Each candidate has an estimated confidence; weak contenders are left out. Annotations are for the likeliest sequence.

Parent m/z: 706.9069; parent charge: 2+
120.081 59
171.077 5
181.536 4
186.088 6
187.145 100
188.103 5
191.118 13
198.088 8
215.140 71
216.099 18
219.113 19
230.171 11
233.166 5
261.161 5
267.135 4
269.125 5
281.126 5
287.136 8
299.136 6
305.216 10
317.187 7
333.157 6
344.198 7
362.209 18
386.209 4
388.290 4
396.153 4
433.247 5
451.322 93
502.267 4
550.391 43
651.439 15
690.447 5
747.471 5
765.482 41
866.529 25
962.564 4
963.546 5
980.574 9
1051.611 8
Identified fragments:
451.322 y1
550.391 y2
651.439 y3
765.482 y5
866.529 y6
980.574 y7
1051.611 y8
215.140 b2
362.209 b3
433.247 b4
690.447 y4-H2O
747.471 y5-H2O
962.564 y7-H2O
963.546 y7-NH3
344.198 b3-H2O
187.145 a2
186.088 int. AN
188.103 int. NT-CO
191.118 int. FA-CO
198.088 int. NT-H2O
216.099 int. NT
219.113 int. FA
233.166 int. LF-CO
261.161 int. LF
269.125 int. ANT-H2O
287.136 int. ANT
333.157 int. FAN
120.081 immonium F
305.216 whole tag
Proposed peptides: {"TLFANTGGTVK(tmtpro)": "99%"}
Modified residues: a TMTpro tag on K11 | Chemical formula: C57[13C]7H106N14[15N]2O19 | Calculated mass: 1411.7996 Da | Bonds covered: 8 of 10 | Organism: Mus musculus | Residues whose order the peaks leave open: T1-L2

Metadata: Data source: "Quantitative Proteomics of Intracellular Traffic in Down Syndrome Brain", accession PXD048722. Biological source: Mus musculus. Conditions of this sample: strain: Ts65Dn x B6C3F1 offspring; material: cerebral cortex synaptic fraction; extract: Triton-insoluble synaptic fraction. Digestion: trypsin. MS instrument: Orbitrap Fusion.